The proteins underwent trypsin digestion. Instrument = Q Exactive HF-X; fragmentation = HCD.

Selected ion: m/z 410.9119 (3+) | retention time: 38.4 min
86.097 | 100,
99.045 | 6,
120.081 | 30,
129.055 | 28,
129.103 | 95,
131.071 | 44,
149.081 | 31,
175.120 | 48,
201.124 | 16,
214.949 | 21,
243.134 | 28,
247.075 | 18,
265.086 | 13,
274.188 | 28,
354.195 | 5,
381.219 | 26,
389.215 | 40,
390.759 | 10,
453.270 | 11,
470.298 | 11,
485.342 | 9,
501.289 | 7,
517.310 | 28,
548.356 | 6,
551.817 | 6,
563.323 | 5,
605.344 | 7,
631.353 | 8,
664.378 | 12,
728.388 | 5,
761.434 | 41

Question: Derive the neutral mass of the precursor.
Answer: From (m/z − 1.00728) × 3 we get 1229.714 Da.

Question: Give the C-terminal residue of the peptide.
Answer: R = arginine.

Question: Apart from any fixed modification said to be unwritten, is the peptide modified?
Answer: The answer is no.

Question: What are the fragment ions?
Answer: y1 +R at 175.12; y3 +VD at 389.22; y4 +K at 517.31; y5 +F at 664.38; y6 +P at 761.43; y6^2 at 381.22; y9^2 +IEV at 551.82; b4 at 470.30; b4-NH3 at 453.27; internal-IE at 243.13; imm. L/I at 86.10; imm. F at 120.08

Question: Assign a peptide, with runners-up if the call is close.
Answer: KIEVPFKVDR (prob. 99%)